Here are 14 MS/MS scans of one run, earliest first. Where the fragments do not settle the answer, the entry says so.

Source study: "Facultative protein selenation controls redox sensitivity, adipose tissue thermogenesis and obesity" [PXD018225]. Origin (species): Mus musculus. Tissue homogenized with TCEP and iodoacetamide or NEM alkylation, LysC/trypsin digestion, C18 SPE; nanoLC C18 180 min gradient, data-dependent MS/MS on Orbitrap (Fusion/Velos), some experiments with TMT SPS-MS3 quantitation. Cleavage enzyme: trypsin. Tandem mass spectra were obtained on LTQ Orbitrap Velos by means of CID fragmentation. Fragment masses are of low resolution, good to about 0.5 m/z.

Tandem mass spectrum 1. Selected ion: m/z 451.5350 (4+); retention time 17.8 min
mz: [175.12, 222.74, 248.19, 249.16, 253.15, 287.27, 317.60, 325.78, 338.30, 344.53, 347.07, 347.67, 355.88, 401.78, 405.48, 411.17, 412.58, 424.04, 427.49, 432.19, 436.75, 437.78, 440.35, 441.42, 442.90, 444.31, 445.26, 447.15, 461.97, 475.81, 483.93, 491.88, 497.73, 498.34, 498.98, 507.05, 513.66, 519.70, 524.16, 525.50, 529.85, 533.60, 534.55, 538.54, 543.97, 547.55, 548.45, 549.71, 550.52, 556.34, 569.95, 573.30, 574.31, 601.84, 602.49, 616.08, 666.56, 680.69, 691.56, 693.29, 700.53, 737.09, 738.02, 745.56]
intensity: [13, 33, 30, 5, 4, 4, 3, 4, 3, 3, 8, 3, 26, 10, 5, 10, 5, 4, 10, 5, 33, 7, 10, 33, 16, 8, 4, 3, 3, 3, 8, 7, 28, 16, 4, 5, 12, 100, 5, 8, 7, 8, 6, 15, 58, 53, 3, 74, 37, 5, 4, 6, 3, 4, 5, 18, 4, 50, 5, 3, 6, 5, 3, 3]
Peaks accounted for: none
Proposed peptide: unassigned

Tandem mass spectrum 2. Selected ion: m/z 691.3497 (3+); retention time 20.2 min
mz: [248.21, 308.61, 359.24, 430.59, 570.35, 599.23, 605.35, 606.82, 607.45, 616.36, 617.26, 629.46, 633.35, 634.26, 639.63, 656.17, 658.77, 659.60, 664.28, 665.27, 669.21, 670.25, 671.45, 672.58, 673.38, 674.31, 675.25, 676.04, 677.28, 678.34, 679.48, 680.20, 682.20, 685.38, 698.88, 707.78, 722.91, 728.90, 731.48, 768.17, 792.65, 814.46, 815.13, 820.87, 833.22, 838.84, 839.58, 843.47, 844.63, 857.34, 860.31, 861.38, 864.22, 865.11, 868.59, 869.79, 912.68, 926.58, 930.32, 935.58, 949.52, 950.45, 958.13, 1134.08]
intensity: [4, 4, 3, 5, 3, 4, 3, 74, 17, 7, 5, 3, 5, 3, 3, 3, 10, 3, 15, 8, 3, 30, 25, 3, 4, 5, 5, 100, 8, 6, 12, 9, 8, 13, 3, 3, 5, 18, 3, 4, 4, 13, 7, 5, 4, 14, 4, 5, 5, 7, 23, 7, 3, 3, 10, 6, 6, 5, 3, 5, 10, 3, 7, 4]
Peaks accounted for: none
Proposed peptide: unknown

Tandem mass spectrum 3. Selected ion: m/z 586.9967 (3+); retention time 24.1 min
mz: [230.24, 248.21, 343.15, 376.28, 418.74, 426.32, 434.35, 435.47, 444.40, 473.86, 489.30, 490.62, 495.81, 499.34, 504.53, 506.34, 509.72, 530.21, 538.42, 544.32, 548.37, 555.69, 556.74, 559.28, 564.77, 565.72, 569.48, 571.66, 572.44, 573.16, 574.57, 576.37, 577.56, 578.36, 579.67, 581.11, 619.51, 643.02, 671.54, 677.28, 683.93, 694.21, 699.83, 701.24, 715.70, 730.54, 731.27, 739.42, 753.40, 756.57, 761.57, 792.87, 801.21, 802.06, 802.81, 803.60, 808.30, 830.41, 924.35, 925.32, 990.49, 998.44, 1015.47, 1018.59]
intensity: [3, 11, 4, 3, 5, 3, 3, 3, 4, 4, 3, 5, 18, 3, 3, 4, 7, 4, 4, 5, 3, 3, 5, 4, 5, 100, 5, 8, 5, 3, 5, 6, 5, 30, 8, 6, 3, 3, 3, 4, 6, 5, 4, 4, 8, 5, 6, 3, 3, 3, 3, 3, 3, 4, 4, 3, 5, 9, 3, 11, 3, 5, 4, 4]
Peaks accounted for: none
Proposed peptide: not identified

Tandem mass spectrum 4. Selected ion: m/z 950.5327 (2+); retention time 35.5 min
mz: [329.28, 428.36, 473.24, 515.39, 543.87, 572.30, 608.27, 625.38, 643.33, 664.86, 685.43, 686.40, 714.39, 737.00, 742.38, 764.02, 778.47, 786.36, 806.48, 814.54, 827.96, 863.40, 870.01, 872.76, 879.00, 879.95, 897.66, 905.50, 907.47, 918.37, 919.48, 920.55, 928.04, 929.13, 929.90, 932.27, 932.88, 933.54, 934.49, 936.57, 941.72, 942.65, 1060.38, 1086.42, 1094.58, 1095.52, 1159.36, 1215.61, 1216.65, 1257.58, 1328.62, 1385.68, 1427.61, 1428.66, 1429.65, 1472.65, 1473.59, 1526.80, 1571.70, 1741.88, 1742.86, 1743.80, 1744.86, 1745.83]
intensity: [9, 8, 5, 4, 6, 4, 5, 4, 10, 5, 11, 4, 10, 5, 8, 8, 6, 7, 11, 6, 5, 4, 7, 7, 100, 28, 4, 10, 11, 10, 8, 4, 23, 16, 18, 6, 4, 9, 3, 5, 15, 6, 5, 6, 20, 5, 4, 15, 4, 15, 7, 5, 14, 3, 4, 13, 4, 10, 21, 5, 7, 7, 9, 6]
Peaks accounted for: none
Proposed peptide: no confident match

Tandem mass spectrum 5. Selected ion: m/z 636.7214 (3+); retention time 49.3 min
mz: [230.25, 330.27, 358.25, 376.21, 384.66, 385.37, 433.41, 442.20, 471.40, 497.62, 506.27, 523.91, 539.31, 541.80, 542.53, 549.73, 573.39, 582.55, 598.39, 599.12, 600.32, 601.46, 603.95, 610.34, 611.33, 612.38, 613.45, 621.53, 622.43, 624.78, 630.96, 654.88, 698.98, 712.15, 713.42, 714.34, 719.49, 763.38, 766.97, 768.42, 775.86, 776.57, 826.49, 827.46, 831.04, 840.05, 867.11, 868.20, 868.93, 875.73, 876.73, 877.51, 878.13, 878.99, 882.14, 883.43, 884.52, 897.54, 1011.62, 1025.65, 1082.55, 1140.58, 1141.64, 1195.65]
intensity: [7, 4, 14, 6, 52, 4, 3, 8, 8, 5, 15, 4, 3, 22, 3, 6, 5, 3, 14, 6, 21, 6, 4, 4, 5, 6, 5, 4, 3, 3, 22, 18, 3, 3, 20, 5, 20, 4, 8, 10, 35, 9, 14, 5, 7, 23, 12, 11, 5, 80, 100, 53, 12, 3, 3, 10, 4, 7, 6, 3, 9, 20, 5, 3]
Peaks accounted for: 376.21: y1+ +K(+229.16); 433.41: y2+ +G; 1011.62: y7+; 506.27: y7++; 611.33: y9++ +LP; 654.88: y10++ +S; 719.49: y11++ +E; 775.86: y12++ +L; 358.25: b1+ +(+229.16)-Q; 471.40: b2+ +L; 600.32: b3+ +E; 897.54: b6+ +SLP; 603.95: b9++ +ATH; 330.27: a1+; 766.97: b12++ or y12-H2O++; 630.96: precursor-H2O+++; 601.46: b3+ 13C
Proposed peptide: (+229.16)-QLESLPATHIRGK(+229.16)
P(correct): 0.75

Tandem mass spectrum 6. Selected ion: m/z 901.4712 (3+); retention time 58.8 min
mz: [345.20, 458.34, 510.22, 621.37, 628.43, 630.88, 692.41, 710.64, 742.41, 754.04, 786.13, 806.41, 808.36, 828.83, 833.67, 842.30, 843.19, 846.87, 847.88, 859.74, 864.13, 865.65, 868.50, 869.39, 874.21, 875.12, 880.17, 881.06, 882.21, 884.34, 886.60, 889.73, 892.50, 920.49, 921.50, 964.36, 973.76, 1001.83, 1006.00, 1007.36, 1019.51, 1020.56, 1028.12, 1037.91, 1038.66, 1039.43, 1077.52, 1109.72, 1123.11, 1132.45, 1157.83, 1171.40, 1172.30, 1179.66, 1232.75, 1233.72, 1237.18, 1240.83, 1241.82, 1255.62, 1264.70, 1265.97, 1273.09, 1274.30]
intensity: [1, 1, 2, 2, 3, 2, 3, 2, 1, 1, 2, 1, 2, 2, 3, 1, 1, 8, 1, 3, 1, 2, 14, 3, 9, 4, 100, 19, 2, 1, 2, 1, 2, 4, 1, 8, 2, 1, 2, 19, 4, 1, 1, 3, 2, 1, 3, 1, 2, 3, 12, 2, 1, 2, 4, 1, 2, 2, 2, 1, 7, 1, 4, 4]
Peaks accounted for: none
Proposed peptide: unidentified

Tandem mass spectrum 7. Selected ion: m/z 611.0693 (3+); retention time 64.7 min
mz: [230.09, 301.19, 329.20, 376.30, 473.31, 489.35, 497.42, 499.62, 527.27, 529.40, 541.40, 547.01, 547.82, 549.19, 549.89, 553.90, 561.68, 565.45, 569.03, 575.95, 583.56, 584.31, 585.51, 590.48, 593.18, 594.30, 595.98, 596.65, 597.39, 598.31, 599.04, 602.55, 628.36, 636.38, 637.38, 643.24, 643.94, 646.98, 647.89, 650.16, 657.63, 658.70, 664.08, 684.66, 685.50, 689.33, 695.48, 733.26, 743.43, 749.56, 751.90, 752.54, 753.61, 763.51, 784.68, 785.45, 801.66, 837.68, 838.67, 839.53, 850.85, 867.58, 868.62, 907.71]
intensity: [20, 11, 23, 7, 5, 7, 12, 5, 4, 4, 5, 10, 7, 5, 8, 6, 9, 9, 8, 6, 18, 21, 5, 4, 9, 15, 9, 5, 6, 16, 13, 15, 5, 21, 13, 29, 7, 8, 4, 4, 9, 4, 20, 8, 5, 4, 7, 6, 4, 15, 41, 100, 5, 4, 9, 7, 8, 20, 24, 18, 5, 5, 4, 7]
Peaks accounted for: 376.30: y1+ +K(+229.16); 636.38: y3+ +PY; 497.42: y4++ +K(+229.16); 553.90: y5++ +I; 751.90: y8++ +PLW; 329.20: b1+ +(+229.16)-V; 838.67: b5+; 598.31: b6++ +K(+229.16); 301.19: a1+; 646.98: y6++ or b7++
Proposed peptide: (+229.16)-VPLWIK(+229.16)PYK(+229.16)
P(correct): 0.75

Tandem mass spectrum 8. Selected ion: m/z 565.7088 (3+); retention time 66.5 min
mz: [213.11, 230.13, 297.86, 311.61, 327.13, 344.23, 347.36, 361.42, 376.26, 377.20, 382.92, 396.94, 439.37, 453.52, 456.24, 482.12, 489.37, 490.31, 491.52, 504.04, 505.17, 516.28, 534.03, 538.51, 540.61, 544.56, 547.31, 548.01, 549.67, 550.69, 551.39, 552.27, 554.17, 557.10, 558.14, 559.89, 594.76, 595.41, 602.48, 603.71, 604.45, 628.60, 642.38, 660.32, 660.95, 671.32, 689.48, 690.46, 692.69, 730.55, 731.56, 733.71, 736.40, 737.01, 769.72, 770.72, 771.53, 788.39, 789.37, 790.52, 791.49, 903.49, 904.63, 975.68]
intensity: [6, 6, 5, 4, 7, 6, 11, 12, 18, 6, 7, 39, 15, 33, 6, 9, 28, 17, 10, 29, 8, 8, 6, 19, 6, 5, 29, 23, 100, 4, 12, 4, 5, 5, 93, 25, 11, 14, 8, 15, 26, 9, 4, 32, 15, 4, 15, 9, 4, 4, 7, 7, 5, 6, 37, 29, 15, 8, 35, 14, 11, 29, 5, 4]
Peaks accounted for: 376.26: y1+ +K(+229.16); 453.52: b4++; 482.12: b5++ +G; 660.32: b6++ or y6++; 559.89: precursor-H2O+++
Proposed peptide: (+229.16)-FNGK(+229.16)GK(+229.16)K(+229.16)
P(correct): 0.70

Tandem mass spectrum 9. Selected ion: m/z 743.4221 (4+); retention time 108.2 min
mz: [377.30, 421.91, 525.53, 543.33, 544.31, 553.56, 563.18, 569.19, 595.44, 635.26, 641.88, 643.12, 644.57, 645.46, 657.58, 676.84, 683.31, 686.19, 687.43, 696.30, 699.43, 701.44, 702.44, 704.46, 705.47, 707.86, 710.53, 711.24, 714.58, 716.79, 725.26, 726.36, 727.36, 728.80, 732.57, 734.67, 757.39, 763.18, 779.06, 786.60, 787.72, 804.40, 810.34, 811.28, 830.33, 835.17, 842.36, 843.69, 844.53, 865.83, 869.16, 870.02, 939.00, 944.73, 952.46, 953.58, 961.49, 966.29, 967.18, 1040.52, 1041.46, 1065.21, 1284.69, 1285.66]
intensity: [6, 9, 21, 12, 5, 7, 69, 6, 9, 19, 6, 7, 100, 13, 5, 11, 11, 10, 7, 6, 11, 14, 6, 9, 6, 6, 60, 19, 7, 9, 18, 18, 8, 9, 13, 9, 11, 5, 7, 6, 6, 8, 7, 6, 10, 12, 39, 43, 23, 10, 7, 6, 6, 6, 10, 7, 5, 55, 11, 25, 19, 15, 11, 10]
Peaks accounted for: none
Proposed peptide: none found

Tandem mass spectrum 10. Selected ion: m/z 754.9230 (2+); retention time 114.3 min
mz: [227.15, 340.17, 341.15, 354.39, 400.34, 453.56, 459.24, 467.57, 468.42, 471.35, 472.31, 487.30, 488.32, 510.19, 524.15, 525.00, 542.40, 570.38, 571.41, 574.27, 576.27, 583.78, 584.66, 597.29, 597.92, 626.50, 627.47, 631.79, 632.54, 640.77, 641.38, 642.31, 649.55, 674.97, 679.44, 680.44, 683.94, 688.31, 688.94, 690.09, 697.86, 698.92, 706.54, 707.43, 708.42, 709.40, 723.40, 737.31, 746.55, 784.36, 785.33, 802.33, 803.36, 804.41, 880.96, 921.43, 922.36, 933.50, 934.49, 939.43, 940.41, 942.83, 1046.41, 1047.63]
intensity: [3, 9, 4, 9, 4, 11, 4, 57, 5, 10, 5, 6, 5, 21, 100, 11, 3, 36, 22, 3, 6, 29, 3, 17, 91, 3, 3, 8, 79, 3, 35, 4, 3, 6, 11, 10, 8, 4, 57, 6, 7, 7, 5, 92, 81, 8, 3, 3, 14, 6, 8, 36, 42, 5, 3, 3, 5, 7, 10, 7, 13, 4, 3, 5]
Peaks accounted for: none
Proposed peptide: no reliable match

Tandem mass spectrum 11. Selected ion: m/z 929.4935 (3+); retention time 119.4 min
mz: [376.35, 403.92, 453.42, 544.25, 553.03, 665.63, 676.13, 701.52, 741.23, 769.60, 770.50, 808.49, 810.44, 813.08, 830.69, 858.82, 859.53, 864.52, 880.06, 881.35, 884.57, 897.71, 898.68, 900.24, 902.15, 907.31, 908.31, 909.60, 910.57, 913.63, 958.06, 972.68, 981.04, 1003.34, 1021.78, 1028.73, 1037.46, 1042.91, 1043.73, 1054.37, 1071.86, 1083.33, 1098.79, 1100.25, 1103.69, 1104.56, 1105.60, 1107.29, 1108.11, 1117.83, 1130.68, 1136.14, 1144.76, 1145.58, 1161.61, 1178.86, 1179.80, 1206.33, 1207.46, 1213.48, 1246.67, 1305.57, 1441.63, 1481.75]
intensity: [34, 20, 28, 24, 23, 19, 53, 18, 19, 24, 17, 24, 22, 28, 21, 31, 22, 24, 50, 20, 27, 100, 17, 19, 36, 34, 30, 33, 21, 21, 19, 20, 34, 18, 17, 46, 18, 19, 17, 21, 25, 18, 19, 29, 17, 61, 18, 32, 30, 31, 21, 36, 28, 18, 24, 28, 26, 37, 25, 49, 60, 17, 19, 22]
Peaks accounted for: none
Proposed peptide: none found

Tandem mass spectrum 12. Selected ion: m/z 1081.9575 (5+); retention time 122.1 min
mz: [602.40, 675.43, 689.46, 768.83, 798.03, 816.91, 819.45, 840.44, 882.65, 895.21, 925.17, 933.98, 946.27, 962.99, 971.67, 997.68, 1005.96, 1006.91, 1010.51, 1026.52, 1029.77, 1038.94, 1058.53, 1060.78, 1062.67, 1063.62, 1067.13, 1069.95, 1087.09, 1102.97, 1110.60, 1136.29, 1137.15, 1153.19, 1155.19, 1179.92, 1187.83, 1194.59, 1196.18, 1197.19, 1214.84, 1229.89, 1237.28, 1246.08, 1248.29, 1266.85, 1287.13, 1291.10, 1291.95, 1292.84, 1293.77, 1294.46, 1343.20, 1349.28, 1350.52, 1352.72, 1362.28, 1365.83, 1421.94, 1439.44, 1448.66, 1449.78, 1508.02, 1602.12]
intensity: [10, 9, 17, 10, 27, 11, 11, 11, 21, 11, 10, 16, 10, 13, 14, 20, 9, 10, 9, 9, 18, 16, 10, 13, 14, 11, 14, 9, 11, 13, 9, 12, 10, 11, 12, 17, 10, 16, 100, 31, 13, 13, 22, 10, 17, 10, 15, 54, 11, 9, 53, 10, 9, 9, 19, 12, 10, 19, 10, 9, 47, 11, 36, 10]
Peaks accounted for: none
Proposed peptide: no reliable match

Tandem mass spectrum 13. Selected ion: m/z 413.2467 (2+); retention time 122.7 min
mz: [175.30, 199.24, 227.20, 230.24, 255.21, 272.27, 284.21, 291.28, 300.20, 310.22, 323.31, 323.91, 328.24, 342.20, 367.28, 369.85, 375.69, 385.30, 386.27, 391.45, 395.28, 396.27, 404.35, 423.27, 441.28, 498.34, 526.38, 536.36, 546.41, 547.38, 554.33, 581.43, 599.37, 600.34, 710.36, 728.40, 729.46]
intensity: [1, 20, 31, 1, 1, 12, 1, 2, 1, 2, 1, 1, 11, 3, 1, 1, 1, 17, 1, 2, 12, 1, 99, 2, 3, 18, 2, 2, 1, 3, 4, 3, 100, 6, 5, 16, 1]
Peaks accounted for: 272.27: y2+ +PR; 385.30: y3+ +L; 441.28: b4+; 554.33: b5+ +L; 423.27: b4-H2O+; 536.36: b5-H2O+; 526.38: a5+; 404.35: precursor-H2O++; 386.27: y3+ 13C
Proposed peptide: (+42.01)-TSLPLPR
P(correct): 0.25
Other contenders: (+42.01)-TSPLLPR (0.25)
The peaks leave doubt about the order of one residue pair.

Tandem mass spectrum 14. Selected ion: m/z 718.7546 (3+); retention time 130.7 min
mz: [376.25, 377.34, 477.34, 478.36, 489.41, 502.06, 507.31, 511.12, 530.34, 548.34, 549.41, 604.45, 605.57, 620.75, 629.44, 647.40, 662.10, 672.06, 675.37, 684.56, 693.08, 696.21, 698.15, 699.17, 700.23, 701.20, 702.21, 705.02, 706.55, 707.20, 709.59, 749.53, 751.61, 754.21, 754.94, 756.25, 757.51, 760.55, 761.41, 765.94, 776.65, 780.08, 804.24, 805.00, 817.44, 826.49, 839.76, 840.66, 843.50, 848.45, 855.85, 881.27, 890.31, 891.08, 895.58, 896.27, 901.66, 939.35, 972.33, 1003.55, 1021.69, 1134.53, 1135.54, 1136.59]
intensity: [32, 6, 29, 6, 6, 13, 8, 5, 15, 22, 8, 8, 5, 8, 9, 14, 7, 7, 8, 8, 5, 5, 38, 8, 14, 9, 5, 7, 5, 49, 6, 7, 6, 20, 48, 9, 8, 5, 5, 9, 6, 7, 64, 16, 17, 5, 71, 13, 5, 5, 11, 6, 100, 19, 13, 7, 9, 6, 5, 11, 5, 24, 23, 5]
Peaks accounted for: none
Proposed peptide: unidentified